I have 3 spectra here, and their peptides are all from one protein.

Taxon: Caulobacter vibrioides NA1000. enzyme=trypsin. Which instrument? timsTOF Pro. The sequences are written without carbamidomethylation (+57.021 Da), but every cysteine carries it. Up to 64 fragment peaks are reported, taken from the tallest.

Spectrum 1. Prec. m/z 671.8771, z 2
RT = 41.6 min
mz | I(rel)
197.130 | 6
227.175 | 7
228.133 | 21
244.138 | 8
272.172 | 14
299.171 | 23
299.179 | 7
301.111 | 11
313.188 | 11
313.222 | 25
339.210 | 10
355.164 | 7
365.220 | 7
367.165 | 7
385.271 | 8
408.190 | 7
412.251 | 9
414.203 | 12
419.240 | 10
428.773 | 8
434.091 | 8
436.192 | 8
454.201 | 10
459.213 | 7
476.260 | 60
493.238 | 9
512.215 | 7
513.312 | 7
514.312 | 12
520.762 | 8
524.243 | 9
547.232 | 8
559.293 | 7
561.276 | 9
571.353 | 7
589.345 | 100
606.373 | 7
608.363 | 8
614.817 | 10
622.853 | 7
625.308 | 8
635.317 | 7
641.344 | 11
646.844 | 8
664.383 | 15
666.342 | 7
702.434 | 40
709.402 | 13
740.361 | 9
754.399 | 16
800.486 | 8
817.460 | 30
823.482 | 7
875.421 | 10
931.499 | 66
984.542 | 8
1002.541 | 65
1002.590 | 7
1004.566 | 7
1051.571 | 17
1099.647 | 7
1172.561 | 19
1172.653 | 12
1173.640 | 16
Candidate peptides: {"AVGLANDLIGFPR": 0.99}
Annotation: 589.345 y5; 931.499 y8; 1002.541 y9; 476.260 y4; 702.434 y6; 817.460 y7; 299.171 int. LAN; 228.133 b3; 754.399 b8; 272.172 y2; 1172.653 y11; 419.240 y3; 412.251 b5; 984.542 y9-H2O; 227.175 int. LI

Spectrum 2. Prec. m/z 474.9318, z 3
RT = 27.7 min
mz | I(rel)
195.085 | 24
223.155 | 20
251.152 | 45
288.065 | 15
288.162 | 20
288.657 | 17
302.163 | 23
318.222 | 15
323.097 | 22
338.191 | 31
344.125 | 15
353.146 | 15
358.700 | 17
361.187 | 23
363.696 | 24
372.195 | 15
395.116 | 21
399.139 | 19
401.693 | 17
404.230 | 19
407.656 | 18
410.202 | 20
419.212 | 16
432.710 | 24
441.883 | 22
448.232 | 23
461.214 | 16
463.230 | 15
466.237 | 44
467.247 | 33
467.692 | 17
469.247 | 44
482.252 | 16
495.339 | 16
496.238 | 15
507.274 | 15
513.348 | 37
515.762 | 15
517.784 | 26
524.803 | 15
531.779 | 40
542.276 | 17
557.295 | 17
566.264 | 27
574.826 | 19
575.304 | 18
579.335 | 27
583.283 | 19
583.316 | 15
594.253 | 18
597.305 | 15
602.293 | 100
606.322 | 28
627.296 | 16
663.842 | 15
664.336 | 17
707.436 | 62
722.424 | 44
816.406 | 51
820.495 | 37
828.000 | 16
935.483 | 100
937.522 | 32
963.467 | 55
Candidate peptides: {"HLSQHVGGFVLTK": 0.99}
Annotation: 935.483 a9; 963.467 b9; 816.406 b8; 251.152 b2; 466.237 b4; 531.779 b10++; 820.495 y8; 448.232 b4-H2O; 223.155 a2; 482.252 b9++

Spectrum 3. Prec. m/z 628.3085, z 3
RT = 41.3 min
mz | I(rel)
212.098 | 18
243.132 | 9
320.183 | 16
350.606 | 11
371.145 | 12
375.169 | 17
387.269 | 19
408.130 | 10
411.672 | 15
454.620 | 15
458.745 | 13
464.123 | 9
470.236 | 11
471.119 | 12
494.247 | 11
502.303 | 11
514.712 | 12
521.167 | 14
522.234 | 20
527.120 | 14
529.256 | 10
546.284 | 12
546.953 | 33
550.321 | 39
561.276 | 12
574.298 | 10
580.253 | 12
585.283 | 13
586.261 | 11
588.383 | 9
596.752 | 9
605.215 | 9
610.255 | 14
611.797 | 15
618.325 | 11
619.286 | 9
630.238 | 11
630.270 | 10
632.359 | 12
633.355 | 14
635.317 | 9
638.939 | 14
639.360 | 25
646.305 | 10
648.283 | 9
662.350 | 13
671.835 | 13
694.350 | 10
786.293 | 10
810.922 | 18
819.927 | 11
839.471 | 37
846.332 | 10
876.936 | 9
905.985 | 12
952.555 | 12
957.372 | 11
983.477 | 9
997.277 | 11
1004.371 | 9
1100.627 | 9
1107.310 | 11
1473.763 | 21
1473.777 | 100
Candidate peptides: {"MDYPNYFITVHDIVR": 0.99}
Annotation: 1473.777 y12; 550.321 y9++; 839.471 y7; 639.360 y5; 522.234 int. PNYF; 387.269 y3; 375.169 int. YPN; 320.183 y5++; 546.284 y13+++; 952.555 y8; 502.303 y4; 635.317 int. PNYFI

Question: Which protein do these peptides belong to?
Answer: Error-prone DNA polymerase (dnaE2, B8H427).

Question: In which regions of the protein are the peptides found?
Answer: MDYPNYFITVHDIVR (312-326), AVGLANDLIGFPR (467-479), HLSQHVGGFVLTK (480-492).

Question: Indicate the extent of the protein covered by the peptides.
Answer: They cover 41 of 1083 residues (4%).